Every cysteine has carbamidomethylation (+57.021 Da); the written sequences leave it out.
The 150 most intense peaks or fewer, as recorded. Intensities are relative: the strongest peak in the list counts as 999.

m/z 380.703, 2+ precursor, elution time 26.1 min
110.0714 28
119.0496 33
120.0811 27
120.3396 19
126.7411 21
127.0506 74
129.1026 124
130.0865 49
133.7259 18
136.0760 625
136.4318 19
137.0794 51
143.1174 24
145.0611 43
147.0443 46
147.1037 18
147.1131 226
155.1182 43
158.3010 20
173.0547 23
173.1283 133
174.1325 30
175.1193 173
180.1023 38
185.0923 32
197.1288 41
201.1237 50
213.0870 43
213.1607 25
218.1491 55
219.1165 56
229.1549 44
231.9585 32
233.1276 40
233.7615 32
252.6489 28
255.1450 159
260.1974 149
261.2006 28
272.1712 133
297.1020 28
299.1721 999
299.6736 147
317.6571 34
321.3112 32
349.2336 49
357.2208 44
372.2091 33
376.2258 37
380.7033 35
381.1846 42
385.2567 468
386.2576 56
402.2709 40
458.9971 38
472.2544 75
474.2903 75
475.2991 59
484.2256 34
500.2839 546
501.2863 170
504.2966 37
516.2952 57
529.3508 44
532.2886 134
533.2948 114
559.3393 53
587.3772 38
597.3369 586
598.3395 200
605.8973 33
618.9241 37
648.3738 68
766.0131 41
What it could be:
1) YPDLPR 0.95
Formula: C35H53N9O10 | Calculated mass: 759.3915 Da | Intensity explained: 61% | Cleavages seen: 5 of 5 | Measured neutral mass: 759.391 Da | Order taken from the database: none
Labelled peaks:
175.1193 → y1+ +R
272.1712 → y2+ +P
385.2567 → y3+ +L
500.2839 → y4+ +D
597.3369 → y5+ +P
299.1721 → y5++
255.1450 → y2-NH3+
233.1276 → a2+
380.7033 → prec++
185.0923 → int. PD-CO
213.0870 → int. PD
136.0760 → immonium Y
137.0794 → immonium Y isotope
299.6736 → y5++ isotope
386.2576 → y3+ isotope
501.2863 → y4+ isotope
598.3395 → y5+ isotope

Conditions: In terms of species, the sample is from Homo sapiens. For digestion, trypsin was used. Fragmentation type: HCD.